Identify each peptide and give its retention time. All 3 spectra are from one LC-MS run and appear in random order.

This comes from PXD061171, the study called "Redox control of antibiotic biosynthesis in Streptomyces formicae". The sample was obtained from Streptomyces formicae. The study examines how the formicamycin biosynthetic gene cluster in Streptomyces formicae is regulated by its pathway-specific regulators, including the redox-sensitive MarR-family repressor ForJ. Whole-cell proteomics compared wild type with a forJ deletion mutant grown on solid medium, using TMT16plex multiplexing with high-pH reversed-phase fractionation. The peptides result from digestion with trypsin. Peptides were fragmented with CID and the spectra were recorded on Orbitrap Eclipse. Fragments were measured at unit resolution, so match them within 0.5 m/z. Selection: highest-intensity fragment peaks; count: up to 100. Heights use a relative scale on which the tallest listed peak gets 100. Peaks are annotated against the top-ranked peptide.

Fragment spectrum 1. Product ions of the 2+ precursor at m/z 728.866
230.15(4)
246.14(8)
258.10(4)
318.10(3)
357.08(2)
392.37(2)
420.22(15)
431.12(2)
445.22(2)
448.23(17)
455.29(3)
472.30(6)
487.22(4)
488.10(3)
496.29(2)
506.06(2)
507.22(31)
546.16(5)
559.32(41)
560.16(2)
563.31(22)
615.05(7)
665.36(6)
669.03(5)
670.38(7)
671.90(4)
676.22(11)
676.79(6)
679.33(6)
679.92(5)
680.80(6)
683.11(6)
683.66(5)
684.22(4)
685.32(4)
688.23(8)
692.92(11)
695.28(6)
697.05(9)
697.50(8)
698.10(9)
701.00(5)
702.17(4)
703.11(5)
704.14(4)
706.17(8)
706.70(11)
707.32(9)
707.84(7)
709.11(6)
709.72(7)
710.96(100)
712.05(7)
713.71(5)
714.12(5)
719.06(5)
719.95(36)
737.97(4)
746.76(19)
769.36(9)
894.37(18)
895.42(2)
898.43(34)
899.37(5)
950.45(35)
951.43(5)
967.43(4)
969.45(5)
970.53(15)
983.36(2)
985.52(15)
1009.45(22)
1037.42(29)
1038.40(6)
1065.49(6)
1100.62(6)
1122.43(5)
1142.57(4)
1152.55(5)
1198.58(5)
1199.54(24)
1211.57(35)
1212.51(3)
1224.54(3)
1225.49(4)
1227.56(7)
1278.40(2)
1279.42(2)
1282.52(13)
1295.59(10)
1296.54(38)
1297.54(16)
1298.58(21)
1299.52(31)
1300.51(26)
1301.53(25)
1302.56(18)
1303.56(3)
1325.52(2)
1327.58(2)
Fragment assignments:
246.14  y2 +AR
472.30  y4 +PE
559.32  y5 +S
688.23  y6 +E
950.45  y8 +YV
1065.49  y9 +D
392.37  b1 +[+304.2071]-S
507.22  b2 +D
769.36  b4 +YV
898.43  b5 +E
985.52  b6 +S
1211.57  b8 +PE
1282.52  b9 +A
455.29  y4-NH3
967.43  b6-H2O
719.95  p-H2O++
560.16  y5 M+1
899.37  b5 M+1
951.43  y8 M+1
1212.51  b8 M+1
Suggested sequence: [+304.2071]-SDYVESPEAR [99%]
RT (min): 45.7

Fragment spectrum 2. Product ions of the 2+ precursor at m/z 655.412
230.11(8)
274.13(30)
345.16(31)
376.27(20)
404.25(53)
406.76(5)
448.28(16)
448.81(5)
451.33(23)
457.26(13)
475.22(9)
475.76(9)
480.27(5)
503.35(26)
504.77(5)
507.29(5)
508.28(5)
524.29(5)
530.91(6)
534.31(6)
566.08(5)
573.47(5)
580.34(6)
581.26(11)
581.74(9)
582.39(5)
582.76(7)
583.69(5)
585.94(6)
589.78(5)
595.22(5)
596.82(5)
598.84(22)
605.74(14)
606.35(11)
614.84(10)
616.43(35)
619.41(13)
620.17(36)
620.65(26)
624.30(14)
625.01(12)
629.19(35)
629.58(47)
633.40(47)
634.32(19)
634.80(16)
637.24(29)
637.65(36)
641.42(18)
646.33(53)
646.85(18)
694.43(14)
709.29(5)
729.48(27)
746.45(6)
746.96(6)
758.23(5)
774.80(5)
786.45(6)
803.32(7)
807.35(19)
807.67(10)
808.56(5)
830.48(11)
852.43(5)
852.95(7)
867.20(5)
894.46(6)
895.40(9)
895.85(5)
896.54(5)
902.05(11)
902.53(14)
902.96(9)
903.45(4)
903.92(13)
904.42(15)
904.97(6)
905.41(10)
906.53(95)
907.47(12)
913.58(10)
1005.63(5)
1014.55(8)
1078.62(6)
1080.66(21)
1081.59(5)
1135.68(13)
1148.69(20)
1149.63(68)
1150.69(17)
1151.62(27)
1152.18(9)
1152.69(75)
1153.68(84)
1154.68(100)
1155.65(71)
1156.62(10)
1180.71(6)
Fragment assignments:
480.27  y4
581.26  y5 +T
694.43  y6 +L
807.35  y7 +I
906.53  y8 +V
404.25  b1 +[+304.2071]-V
503.35  b2 +V
616.43  b3 +I
729.48  b4 +L
830.48  b5 +T
1078.62  b7 +TF
1135.68  b8 +G
913.58  b6-H2O
376.27  a1
646.33  p-H2O++
907.47  y8 M+1
Suggested sequence: [+304.2071]-VVILTTFGR [99%]
RT (min): 84.9

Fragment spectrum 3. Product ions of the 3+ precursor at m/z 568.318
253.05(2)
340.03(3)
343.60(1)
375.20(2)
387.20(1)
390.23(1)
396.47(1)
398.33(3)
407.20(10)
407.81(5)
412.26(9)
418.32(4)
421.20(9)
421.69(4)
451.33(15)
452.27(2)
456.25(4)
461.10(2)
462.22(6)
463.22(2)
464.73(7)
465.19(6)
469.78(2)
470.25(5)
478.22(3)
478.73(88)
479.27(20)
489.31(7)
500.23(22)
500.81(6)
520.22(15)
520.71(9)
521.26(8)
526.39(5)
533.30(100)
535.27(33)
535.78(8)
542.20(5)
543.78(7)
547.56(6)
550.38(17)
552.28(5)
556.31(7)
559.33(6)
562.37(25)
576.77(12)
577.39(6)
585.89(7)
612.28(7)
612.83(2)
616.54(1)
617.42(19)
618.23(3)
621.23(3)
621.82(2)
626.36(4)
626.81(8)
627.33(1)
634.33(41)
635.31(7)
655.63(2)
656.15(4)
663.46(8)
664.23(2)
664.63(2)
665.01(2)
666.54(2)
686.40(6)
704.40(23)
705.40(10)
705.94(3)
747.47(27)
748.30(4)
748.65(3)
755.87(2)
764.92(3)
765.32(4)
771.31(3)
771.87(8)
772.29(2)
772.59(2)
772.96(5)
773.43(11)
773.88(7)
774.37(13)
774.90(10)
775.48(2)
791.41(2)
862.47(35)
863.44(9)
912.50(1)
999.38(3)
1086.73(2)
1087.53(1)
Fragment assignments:
375.20  y3 +VTR
462.22  y4 +S
533.30  y5 +A
634.33  y6 +T
747.47  y7 +I
862.47  y8 +D
500.23  y9++ +H
543.78  y10++ +S
418.32  b1 +[+304.2071]-L
489.31  b2 +A
617.42  b3 +Q
704.40  b4 +S
421.20  b5++ +H
478.73  b6++ +D
535.27  b7++ +I
585.89  b8++ +T
764.92  b12++
686.40  b4-H2O
576.77  b8-H2O++
562.37  p-H2O+++
463.22  y4 M+1
618.23  b3 M+1
635.31  y6 M+1
705.40  b4 M+1
748.30  y7 M+1
863.44  y8 M+1
Suggested sequence: [+304.2071]-LAQSHDITASVTR [99%]
RT (min): 51.6